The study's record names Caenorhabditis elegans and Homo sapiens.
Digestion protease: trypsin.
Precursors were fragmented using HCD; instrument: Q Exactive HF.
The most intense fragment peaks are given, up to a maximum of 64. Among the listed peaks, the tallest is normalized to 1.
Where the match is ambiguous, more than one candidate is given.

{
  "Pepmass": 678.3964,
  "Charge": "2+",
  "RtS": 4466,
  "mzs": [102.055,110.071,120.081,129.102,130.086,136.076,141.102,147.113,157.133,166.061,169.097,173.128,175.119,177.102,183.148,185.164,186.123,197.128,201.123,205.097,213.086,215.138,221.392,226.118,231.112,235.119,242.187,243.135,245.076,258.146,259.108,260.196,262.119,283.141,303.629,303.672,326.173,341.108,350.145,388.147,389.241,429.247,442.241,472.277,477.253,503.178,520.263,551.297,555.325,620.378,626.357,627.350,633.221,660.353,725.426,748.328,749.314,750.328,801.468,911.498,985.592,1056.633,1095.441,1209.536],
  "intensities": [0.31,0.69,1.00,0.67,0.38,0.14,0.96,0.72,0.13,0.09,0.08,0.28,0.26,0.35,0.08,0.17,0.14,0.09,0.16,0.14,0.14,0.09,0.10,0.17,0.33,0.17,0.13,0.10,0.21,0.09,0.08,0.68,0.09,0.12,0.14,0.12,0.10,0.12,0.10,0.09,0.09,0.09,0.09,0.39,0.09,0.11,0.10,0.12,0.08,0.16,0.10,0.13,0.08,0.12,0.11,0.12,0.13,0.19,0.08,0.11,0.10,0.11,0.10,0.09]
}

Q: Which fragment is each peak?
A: 147.113 -> y(1)+; 260.196 -> y(2)+; 389.241 -> y(3)+; 801.468 -> y(7)+; 985.592 -> y(9)+; 1056.633 -> y(10)+; 442.241 -> b(4)+; 555.325 -> b(5)+; 626.357 -> b(6)+; 725.426 -> b(7)+; 129.102 -> y(1)-H2O+; 130.086 -> y(1)-NH3+; 242.187 -> y(2)-H2O+; 283.141 -> b(2)-NH3+; 102.055 -> E immonium

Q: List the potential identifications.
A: K[Carbamidomethyl]NAAIAVLEELK 90%

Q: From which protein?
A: Double-stranded RNA-binding protein Staufen homolog 1 (STAU1, O95793, Homo sapiens), residues 239 to 250.

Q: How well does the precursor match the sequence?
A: Error -2.8 ppm vs. calculated m/z 678.3983.

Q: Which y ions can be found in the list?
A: y1, y2, y3, y7, y9 and y10.